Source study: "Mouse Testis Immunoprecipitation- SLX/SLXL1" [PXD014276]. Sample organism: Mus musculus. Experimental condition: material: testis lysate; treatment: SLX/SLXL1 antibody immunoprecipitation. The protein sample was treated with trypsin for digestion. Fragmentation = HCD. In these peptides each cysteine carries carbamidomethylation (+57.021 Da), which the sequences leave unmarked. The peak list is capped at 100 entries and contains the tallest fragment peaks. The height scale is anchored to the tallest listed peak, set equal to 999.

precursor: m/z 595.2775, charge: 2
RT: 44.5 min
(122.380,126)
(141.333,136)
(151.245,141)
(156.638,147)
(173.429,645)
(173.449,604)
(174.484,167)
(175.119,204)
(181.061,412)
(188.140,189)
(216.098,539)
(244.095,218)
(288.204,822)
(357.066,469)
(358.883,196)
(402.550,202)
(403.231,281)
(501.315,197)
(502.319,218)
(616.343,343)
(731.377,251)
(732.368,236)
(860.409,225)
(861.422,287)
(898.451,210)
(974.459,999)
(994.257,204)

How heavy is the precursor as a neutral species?
1188.540 Da, i.e. (m/z − 1.00728) × 2.

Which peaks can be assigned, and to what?
y1+ at 175.119; b2+ at 216.098; internal NE at 244.095; y2+ at 288.204; y3+ at 403.231; y5+ at 616.343; y6+ at 731.377; y7+ at 860.409; y8+ at 974.459

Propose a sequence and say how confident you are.
SQNEDNVDLR
Certainty: 0.99

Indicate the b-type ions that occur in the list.
b2.

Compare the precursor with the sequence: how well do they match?
theoretical_mz=595.2758; error=+2.8 ppm.

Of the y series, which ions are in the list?
y1, y2, y3, y5, y6, y7 and y8.